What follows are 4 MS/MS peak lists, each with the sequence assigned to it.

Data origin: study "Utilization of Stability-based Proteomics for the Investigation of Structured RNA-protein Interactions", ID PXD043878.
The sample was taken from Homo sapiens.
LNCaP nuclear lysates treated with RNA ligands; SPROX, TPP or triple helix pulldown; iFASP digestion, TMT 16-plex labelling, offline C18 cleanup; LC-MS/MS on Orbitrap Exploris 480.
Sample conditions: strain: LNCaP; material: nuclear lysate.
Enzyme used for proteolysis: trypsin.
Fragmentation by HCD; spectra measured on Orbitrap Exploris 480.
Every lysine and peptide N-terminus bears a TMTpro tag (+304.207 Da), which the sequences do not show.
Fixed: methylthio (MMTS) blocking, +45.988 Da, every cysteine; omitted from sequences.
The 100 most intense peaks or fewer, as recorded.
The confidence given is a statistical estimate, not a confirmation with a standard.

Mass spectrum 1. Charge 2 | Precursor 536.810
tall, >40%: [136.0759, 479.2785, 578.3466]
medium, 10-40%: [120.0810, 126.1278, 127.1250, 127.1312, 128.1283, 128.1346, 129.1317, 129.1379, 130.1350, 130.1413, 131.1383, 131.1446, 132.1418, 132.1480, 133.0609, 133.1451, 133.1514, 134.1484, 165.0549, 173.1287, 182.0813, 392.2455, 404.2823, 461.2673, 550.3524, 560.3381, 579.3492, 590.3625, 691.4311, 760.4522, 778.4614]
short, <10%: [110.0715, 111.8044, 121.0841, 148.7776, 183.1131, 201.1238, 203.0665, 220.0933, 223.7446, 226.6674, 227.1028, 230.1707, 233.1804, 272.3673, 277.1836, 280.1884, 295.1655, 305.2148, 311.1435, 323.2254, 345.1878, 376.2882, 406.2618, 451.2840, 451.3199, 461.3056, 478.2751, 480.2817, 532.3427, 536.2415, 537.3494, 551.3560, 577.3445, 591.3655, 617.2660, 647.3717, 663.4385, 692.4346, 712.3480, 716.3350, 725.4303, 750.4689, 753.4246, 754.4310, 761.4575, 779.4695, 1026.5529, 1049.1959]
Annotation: 182.0813 y1 +Y, 295.1655 y2 +I, 392.2455 b1 +S, 479.2785 b2 +S, 578.3466 b3 +V, 691.4311 b4 +I, 778.4614 b5 +S, 461.2673 b2-H2O, 560.3381 b3-H2O, 760.4522 b5-H2O, 451.2840 a2, 550.3524 a3, 663.4385 a4, 750.4689 a5, 173.1287 IS-CO internal, 183.1131 IS-H2O internal, 201.1238 IS internal, 136.0759 imm(Y), 305.2148 tag ion, 126.1278 reporter ion, 127.1250 reporter ion, 127.1312 reporter ion, 128.1283 reporter ion, 128.1346 reporter ion, 129.1317 reporter ion, 129.1379 reporter ion, 130.1350 reporter ion, 130.1413 reporter ion, 131.1383 reporter ion, 131.1446 reporter ion, 132.1418 reporter ion, 132.1480 reporter ion, 133.1451 reporter ion, 133.1514 reporter ion, 134.1484 reporter ion, 480.2817 b2 isotope, 551.3560 a3 isotope, 579.3492 b3 isotope, 692.4346 b4 isotope, 761.4575 b5-H2O isotope, 779.4695 b5 isotope
Hits:
  SSVISIY: 99%
Molecular formula: C43[13C]7H82N8[15N]2O15
Explained intensity: 81%
Bonds covered: 6 of 6
From protein: Desmoglein-2 (DSG2, Q14126)
Protein positions: 390-396
Order taken from the database: none

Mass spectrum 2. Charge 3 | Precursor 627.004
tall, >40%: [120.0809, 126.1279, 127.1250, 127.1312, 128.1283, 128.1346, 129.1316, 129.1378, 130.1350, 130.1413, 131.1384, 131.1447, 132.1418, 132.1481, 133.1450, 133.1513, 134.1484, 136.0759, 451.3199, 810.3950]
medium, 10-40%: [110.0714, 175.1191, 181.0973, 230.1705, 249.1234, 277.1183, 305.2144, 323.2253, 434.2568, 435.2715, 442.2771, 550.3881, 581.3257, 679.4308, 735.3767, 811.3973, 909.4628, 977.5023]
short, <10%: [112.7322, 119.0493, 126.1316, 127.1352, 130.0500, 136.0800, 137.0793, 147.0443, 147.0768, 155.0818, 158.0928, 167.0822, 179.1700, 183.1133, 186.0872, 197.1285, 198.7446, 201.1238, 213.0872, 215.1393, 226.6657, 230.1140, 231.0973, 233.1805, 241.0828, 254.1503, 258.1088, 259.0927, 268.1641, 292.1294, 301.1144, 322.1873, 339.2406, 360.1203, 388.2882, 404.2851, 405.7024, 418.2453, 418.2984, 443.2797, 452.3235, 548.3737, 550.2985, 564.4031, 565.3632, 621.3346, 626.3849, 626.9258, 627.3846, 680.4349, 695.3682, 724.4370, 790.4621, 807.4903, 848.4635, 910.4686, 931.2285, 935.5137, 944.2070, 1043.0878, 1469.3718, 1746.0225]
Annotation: 451.3199 y1 +K, 550.3881 y2 +V, 679.4308 y3 +E, 807.4903 y4 +Q, 434.2568 b1 +E, 581.3257 b2 +F, 695.3682 b3 +N, 810.3950 b4 +D, 909.4628 b5 +V, 790.4621 y4-NH3, 621.3346 precursor-NH3 3+, 230.1140 QE-CO internal, 258.1088 QE internal, 292.1294 YQ internal, 120.0809 imm(F), 136.0759 imm(Y), 305.2144 tag ion, 126.1279 reporter ion, 126.1316 reporter ion, 127.1250 reporter ion, 127.1312 reporter ion, 127.1352 reporter ion, 128.1283 reporter ion, 128.1346 reporter ion, 129.1316 reporter ion, 129.1378 reporter ion, 130.1350 reporter ion, 130.1413 reporter ion, 131.1384 reporter ion, 131.1447 reporter ion, 132.1418 reporter ion, 132.1481 reporter ion, 133.1450 reporter ion, 133.1513 reporter ion, 134.1484 reporter ion, 137.0793 imm(Y) isotope, 452.3235 y1 isotope, 680.4349 y3 isotope, 811.3973 b4 isotope, 910.4686 b5 isotope
Hits:
  EFNDVYQEVK: 99%
Molecular formula: C73[13C]14H133N15[15N]4O26
Explained intensity: 79%
Bonds covered: 9 of 9
From protein: FACT complex subunit SSRP1 (SSRP1, Q08945)
Protein positions: 6-15
Order taken from the database: none

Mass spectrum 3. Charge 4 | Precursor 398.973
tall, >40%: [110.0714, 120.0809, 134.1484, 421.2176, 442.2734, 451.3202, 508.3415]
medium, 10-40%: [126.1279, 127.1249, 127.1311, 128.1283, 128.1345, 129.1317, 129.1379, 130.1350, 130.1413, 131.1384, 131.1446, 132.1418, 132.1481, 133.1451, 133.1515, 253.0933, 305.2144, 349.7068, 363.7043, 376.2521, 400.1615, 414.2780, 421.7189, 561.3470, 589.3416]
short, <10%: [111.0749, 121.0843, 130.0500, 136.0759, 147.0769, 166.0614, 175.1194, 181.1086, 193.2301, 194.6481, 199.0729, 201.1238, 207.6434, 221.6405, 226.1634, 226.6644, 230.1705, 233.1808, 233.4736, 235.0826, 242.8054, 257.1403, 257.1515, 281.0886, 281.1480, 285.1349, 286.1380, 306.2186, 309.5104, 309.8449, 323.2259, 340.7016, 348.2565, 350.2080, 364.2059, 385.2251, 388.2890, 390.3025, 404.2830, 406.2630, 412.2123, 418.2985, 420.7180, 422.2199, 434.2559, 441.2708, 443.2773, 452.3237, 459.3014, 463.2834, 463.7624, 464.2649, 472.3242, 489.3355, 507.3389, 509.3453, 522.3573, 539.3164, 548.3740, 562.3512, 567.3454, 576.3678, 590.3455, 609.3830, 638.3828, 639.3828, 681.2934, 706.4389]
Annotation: 451.3202 y1 +K, 226.1634 y1 2+, 508.3415 y2 +G, 442.2734 b1 +H, 221.6405 b1 2+, 589.3416 b2 +F, 363.7043 b3 2+ +H, 242.8054 b3 3+, 421.2176 b4 2+ +D, 281.1480 b4 3+, 412.2123 b4-H2O 2+, 414.2780 a1, 561.3470 a2, 253.0933 HD internal, 257.1403 FH-CO internal, 285.1349 FH internal, 400.1615 FHD internal, 110.0714 imm(H), 120.0809 imm(F), 305.2144 tag ion, 126.1279 reporter ion, 127.1249 reporter ion, 127.1311 reporter ion, 128.1283 reporter ion, 128.1345 reporter ion, 129.1317 reporter ion, 129.1379 reporter ion, 130.1350 reporter ion, 130.1413 reporter ion, 131.1384 reporter ion, 131.1446 reporter ion, 132.1418 reporter ion, 132.1481 reporter ion, 133.1451 reporter ion, 133.1515 reporter ion, 134.1484 reporter ion, 111.0749 imm(H) isotope, 121.0843 imm(F) isotope, 226.6644 y1 2+ isotope, 286.1380 FH internal isotope, 306.2186 tag ion isotope, 364.2059 b3 2+ isotope, 421.7189 b4 2+ isotope, 422.2199 b4 2+ 2nd isotope, 443.2773 b1 isotope, 452.3237 y1 isotope, 509.3453 y2 isotope, 562.3512 a2 isotope, 590.3455 b2 isotope
Hits:
  HFHDIMGK: 98%
Molecular formula: C60[13C]14H115N15[15N]4O17S
Explained intensity: 81%
Bonds covered: 6 of 7
From protein: DAZ-associated protein 1 (DAZAP1, Q96EP5)
Protein positions: 174-181
Order taken from the database: I5-M6

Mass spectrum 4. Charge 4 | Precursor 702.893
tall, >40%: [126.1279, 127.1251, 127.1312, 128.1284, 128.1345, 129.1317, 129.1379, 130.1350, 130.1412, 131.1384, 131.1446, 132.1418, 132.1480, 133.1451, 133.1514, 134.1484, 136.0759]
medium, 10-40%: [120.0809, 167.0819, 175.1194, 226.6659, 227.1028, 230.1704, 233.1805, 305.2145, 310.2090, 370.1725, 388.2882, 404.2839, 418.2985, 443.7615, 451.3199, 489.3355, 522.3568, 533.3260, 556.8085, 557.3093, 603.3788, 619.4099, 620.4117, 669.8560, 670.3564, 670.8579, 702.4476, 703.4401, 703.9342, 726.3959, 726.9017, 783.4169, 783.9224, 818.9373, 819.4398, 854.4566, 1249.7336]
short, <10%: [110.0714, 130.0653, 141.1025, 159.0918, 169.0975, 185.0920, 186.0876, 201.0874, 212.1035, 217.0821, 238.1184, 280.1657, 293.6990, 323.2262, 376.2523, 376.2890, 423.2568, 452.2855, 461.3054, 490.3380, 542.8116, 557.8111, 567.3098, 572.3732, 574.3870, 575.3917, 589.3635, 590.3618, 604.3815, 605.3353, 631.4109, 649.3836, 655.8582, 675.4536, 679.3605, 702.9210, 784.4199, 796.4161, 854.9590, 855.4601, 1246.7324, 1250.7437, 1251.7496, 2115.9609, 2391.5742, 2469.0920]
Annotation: 451.3199 y1 +K, 522.3568 y2 +A, 619.4099 y3 +P, 310.2090 y3 2+, 443.7615 b2 2+ +CK, 556.8085 b4 2+ +PE, 605.3353 b5 2+ +P, 669.8560 b6 2+ +E, 726.3959 b7 2+ +L, 783.4169 b8 2+ +N, 818.9373 b9 2+ +A, 854.4566 b10 2+ +A, 370.1725 PSAN internal, 305.2145 tag ion, 126.1279 reporter ion, 127.1251 reporter ion, 127.1312 reporter ion, 128.1284 reporter ion, 128.1345 reporter ion, 129.1317 reporter ion, 129.1379 reporter ion, 130.1350 reporter ion, 130.1412 reporter ion, 131.1384 reporter ion, 131.1446 reporter ion, 132.1418 reporter ion, 132.1480 reporter ion, 133.1451 reporter ion, 133.1514 reporter ion, 134.1484 reporter ion, 557.3093 b4 2+ isotope, 557.8111 b4 2+ 2nd isotope, 620.4117 y3 isotope, 670.3564 b6 2+ isotope, 670.8579 b6 2+ 2nd isotope, 726.9017 b7 2+ isotope, 783.9224 b8 2+ isotope, 784.4199 b8 2+ 2nd isotope, 819.4398 b9 2+ isotope, 854.9590 b10 2+ isotope, 855.4601 b10 2+ 2nd isotope
Hits:
  CKPEPELNAAIPSANPAK: 99%
Molecular formula: C105[13C]21H209N25[15N]6O35S2
Explained intensity: 73%
Bonds covered: 11 of 17
From protein: Programmed cell death 6-interacting protein (PDCD6IP, Q8WUM4)
Protein positions: 524-541
Order taken from the database: C1-K2, P3-E4, I11-N15